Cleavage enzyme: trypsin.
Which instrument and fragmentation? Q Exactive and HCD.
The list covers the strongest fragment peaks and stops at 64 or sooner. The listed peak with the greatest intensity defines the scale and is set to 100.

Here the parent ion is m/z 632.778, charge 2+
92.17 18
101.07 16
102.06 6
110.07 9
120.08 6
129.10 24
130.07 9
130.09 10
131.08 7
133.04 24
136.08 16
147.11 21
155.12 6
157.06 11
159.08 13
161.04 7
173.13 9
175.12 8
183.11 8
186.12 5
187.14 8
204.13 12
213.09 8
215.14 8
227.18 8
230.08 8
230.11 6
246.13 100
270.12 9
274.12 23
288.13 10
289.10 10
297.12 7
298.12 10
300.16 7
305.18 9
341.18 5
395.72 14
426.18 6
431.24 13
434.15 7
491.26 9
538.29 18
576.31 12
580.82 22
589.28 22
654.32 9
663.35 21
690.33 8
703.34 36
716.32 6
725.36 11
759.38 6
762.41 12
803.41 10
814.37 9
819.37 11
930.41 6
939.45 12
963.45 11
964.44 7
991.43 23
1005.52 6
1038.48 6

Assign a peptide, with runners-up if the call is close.
C[Carbamidomethyl]IC[Carbamidomethyl]QPDWTGK (prob. 99%)

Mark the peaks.
y1 (147.11), y2 (204.13), y3 (305.18), y4 (491.26), y6 (703.34), y8 (991.43), b2 (274.12), b3 (434.15), y1-H2O (129.10), y1-NH3 (130.09), y2-H2O (186.12), y7-NH3 (814.37), a1 (133.04), a2 (246.13), immonium Q (101.07)

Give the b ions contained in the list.
b2 and b3.